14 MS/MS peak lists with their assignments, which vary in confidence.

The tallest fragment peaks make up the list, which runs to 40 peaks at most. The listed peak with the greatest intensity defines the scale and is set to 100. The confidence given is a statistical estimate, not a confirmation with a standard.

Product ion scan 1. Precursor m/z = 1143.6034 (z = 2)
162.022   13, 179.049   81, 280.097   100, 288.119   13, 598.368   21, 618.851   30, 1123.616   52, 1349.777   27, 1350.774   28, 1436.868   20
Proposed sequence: LSLQRPALEDLLLGSEASLTC[+57.0215] [0.90]
Fragment assignments: 280.097 is y2, 179.049 is y1, 1123.616 is b10, 618.851 is b11(2+), 1350.774 is b12 isotope, 1349.777 is b12, 598.368 is b5, 288.119 is internal SEA

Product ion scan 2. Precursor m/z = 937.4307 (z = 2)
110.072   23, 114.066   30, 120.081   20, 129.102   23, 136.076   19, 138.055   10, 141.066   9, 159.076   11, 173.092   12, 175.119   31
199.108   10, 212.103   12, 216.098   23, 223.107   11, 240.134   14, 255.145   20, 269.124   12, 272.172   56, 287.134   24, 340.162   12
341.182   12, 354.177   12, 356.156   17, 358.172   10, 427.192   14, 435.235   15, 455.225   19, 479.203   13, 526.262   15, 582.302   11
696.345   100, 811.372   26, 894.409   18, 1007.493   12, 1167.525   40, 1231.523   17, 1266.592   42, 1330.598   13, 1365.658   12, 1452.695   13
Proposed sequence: ATGGASVVC[+57.0215]LM[+15.9949]N[+0.9840]NFYPR [0.95]
Fragment assignments: 696.345 is y5, 272.172 is y2, 1266.592 is y10-CH4SO, 1167.525 is y9-CH4SO, 175.119 is y1, 811.372 is y6, 287.134 is b4, 216.098 is internal TGG, 120.081 is imm(F), 255.145 is y2-NH3, 136.076 is imm(Y), 894.409 is y7-CH4SO, 1231.523 is y9, 435.235 is y3, 526.262 is b7-H2O, 427.192 is b6-H2O, 1452.695 is y12-CH4SO, 1330.598 is y10, 269.124 is b4-H2O, 173.092 is b2, 340.162 is b5-H2O, 1007.493 is y8-CH4SO, 1365.658 is y11-CH4SO, 212.103 is b3-H2O, 159.076 is internal TG, 582.302 is y4, 358.172 is b5, 141.066 is internal TG-H2O

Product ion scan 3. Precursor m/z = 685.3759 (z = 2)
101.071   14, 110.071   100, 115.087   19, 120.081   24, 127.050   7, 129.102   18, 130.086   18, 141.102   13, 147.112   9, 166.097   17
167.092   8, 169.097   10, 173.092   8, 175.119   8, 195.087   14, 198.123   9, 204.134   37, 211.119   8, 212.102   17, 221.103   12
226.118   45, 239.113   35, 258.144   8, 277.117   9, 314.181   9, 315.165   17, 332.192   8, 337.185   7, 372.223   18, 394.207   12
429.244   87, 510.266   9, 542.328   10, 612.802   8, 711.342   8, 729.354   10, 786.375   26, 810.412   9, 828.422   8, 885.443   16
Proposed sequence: unassigned

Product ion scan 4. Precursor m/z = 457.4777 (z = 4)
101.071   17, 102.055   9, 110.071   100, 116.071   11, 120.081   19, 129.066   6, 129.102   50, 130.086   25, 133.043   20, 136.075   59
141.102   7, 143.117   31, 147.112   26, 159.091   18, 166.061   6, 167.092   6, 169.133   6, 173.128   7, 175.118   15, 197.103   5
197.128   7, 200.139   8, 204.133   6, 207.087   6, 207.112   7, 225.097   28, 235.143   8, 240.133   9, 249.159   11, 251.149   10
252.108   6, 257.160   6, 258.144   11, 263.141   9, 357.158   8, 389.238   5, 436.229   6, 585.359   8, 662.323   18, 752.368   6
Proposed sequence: [+57.0215]-ASHSIGTNLHWYQQK [0.20]; alternatively ASHSIGTNLH[+57.0215]WYQQK [0.10]; alternatively ASH[+57.0215]SIGTNLHWYQQK [0.05]; alternatively none of these [0.65]
The fragments leave the site open.
Fragment assignments (best match): 110.071 is imm(H), 136.075 is imm(Y), 129.102 is y1-H2O, 225.097 is internal SH, 147.112 is y1, 130.086 is y1-NH3, 159.091 is imm(W), 101.071 is a1, 258.144 is y2-NH3, 251.149 is internal LH, 129.066 is b1, 752.368 is y5, 257.160 is y2-H2O, 207.087 is internal SH-H2O, 197.103 is internal SH-CO

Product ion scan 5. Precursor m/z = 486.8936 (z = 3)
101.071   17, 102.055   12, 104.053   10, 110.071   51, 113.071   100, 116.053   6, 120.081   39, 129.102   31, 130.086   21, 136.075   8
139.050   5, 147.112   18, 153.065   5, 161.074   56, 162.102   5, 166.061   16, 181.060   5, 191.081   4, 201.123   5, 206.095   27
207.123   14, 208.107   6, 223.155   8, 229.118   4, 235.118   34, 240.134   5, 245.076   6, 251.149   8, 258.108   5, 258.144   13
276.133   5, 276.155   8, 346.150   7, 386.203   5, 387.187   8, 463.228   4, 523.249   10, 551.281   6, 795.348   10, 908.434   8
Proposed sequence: [+57.0215]-MQPHLDEFQEK [0.65]; alternatively none of these [0.35]
Fragment assignments: 161.074 is a1, 110.071 is imm(H), 120.081 is imm(F), 235.118 is internal PH, 129.102 is y1-H2O, 130.086 is y1-NH3, 147.112 is y1, 101.071 is imm(Q), 207.123 is internal PH-CO, 258.144 is y2-H2O, 102.055 is imm(E), 523.249 is y8(2+), 104.053 is imm(M), 795.348 is y6, 908.434 is y7, 251.149 is internal HL, 223.155 is internal HL-CO, 276.155 is y2, 387.187 is y3-NH3, 245.076 is internal DE, 551.281 is y4, 276.133 is internal FQ, 201.123 is internal LD-CO, 258.108 is internal QE, 386.203 is y3-H2O, 229.118 is internal LD, 463.228 is internal PHLD

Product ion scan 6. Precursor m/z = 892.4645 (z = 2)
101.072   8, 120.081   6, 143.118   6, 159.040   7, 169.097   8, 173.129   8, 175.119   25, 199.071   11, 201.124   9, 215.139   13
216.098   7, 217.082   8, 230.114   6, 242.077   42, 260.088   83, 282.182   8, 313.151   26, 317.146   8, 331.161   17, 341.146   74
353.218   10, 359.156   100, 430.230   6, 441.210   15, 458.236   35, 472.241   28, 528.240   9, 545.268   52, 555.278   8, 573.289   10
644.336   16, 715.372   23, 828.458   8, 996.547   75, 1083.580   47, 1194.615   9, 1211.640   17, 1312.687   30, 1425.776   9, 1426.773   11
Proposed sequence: DIELTQSPALAVSPGER picked at isotope +1 [0.99]
Fragment assignments: 996.547 is y10, 545.268 is y5, 1083.580 is y11, 458.236 is y4, 1312.687 is y13, 472.241 is internal ELTQ, 313.151 is internal QSP, 175.119 is y1, 715.372 is y7, 1211.640 is y12, 644.336 is y6, 441.210 is y4-NH3, 215.139 is internal LT, 1426.773 is y14 isotope, 353.218 is internal PALA, 528.240 is y5-NH3, 1425.776 is y14, 1194.615 is y12-NH3, 201.124 is a2, 101.072 is imm(Q), 828.458 is y8, 169.097 is internal PA, 282.182 is internal PAL, 317.146 is internal TQS, 216.098 is internal QS, 430.230 is internal LTQS, 230.114 is internal TQ

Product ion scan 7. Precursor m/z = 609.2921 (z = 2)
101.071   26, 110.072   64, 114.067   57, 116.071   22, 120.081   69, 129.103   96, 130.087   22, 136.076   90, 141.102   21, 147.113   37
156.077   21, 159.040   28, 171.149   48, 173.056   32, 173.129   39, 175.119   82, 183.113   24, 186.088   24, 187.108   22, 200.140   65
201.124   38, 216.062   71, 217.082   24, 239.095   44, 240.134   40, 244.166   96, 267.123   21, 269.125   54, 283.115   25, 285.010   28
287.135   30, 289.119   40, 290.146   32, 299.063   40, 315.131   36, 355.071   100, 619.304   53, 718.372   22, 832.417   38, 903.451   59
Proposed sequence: [+43.0058]-DGVANVSIEDR [0.85]; alternatively none of these [0.15]
Fragment assignments: 175.119 is y1, 216.062 is b2, 903.451 is y8, 619.304 is y5, 832.417 is y7, 315.131 is b3, 290.146 is y2, 287.135 is a3, 159.040 is b1, 718.372 is y6

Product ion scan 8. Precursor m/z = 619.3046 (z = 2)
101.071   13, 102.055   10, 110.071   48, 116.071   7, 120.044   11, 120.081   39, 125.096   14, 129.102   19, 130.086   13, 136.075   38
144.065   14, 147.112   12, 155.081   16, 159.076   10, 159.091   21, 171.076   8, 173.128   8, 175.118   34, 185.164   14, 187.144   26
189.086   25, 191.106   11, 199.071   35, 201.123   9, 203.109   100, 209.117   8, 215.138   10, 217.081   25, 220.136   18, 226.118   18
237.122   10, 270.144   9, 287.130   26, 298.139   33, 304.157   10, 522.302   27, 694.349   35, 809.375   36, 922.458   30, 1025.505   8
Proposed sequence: DTVLDGDFTVR [0.99]
Fragment assignments: 120.081 is imm(F), 809.375 is y7, 694.349 is y6, 199.071 is b2-H2O, 175.118 is y1, 298.139 is b3-H2O, 922.458 is y8, 522.302 is y4, 217.081 is b2, 189.086 is a2

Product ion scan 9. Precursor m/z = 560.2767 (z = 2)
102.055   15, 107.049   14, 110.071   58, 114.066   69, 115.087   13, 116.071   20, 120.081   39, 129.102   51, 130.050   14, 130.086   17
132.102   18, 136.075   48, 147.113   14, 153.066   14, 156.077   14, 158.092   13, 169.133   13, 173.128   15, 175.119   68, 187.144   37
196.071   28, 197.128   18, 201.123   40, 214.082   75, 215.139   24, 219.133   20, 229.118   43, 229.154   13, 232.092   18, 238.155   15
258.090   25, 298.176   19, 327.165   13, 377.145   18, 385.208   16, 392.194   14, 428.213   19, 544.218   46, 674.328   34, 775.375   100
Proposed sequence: [+43.0058]-STITIPC[+57.0215]ER [0.90]
Fragment assignments: 775.375 is y6, 214.082 is b2-H2O, 175.119 is y1, 544.218 is y4-NH3, 674.328 is y5, 428.213 is b4-H2O, 232.092 is b2, 102.055 is imm(E), 158.092 is y1-NH3, 327.165 is b3-H2O

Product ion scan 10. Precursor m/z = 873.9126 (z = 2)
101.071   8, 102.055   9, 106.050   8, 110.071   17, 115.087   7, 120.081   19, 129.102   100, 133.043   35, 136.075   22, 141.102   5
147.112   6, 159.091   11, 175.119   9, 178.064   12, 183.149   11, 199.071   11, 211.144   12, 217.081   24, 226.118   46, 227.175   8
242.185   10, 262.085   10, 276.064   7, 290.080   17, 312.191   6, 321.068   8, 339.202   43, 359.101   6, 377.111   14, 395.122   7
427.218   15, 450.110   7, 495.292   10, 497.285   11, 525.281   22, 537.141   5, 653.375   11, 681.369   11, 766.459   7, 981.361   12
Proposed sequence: IKPQLWPLTDC[+57.0215]C[+57.0215]ES [0.75]; alternatively none of these [0.25]
Fragment assignments: 133.043 is imm(C(cam)), 217.081 is y2-H2O, 377.111 is y3-H2O, 981.361 is y8, 159.091 is imm(W), 242.185 is b2, 102.055 is imm(E), 101.071 is imm(Q), 106.050 is y1, 766.459 is b6, 395.122 is y3, 537.141 is y4-H2O

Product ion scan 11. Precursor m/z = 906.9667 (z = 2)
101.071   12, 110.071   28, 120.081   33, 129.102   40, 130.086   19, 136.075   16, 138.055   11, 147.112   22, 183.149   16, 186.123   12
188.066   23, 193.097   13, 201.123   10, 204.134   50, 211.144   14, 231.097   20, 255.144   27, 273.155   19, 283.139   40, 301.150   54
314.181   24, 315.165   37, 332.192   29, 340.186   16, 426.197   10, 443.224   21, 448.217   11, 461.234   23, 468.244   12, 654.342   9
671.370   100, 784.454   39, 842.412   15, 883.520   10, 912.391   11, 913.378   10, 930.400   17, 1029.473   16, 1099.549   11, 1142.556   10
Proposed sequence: [+43.0058]-GSIFNSGSHVLPLEQGK [0.90]
Fragment assignments: 671.370 is y6, 301.150 is b3, 204.134 is y2, 129.102 is y1-H2O, 283.139 is b3-H2O, 784.454 is y7, 315.165 is y3-NH3, 120.081 is imm(F), 332.192 is y3, 110.071 is imm(H), 314.181 is y3-H2O, 461.234 is y4, 188.066 is b2, 147.112 is y1, 443.224 is y4-H2O, 130.086 is y1-NH3, 273.155 is a3, 930.400 is b9, 183.149 is internal LP-CO, 1029.473 is b10, 340.186 is internal PLE, 211.144 is internal LP, 468.244 is internal PLEQ, 186.123 is y2-H2O, 101.071 is imm(Q), 448.217 is b4, 912.391 is b9-H2O, 883.520 is y8, 913.378 is b9-NH3, 201.123 is internal SI, 1142.556 is b11, 654.342 is y6-NH3

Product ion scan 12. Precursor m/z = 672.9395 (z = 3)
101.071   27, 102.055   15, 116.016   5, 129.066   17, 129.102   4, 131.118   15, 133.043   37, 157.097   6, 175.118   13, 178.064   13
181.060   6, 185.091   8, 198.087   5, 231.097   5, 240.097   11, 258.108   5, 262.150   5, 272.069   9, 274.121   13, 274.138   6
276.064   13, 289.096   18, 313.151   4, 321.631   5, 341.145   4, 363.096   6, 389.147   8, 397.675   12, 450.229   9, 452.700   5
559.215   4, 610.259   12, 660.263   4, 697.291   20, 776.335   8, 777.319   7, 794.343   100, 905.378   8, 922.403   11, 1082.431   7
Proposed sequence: LC[+57.0215]DSTTEQC[+57.0215]QPSC[+57.0215]STSR [0.99]
Fragment assignments: 794.343 is y7, 133.043 is imm(C(cam)), 101.071 is imm(Q), 697.291 is y6, 289.096 is internal QC[+57.0215], 102.055 is imm(E), 175.118 is y1, 276.064 is internal C[+57.0215]D, 274.121 is b2, 610.259 is y5, 397.675 is y7(2+), 240.097 is internal EQ-H2O, 922.403 is y8, 450.229 is y4, 905.378 is y8-NH3, 389.147 is b3, 776.335 is y7-H2O, 185.091 is internal PS, 1082.431 is y9, 777.319 is y7-NH3, 363.096 is internal C[+57.0215]DS, 157.097 is internal PS-CO, 262.150 is y2, 258.108 is internal EQ, 452.700 is y8-H2O(2+), 231.097 is internal TE, 313.151 is internal QPS, 660.263 is b6-H2O, 559.215 is b5-H2O

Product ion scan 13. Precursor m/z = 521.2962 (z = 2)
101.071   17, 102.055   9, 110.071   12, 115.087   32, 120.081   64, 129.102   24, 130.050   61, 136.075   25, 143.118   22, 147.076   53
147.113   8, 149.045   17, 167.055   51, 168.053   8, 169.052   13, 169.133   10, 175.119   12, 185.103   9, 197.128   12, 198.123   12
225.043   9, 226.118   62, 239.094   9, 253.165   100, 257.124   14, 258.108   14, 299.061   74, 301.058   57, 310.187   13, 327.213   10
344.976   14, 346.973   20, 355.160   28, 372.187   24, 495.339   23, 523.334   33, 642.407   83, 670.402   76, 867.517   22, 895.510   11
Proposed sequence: [+57.0215]-IRPVFPQQ [0.70]; alternatively none of these [0.30]
Fragment assignments: 253.165 is b4-H2O(2+), 642.407 is a5, 670.402 is b5, 120.081 is imm(F), 226.118 is internal PQ, 130.050 is y1-NH3, 147.076 is y1, 523.334 is b4, 355.160 is y3-NH3, 372.187 is y3, 495.339 is a4, 143.118 is a1, 867.517 is a7, 101.071 is imm(Q), 258.108 is y2-NH3, 257.124 is y2-H2O, 310.187 is b2-NH3, 198.123 is internal PQ-CO, 197.128 is internal PV, 895.510 is b7, 327.213 is b2, 169.133 is internal PV-CO

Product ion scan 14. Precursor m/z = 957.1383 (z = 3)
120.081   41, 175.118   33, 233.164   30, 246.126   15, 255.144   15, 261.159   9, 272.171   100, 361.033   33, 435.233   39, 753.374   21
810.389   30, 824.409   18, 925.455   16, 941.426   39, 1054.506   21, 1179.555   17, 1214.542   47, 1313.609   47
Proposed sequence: IFPPSTEQLATGGASVVC[+57.0215]LMNNFYPR [0.90]
Fragment assignments: 272.171 is y2, 1214.542 is y9, 1313.609 is y10, 120.081 is imm(F), 435.233 is y3, 941.426 is y7, 175.118 is y1, 810.389 is y6, 233.164 is a2, 1054.506 is y8, 255.144 is y2-NH3, 261.159 is b2

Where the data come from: Taxon: Rattus norvegicus. For digestion, trypsin was used.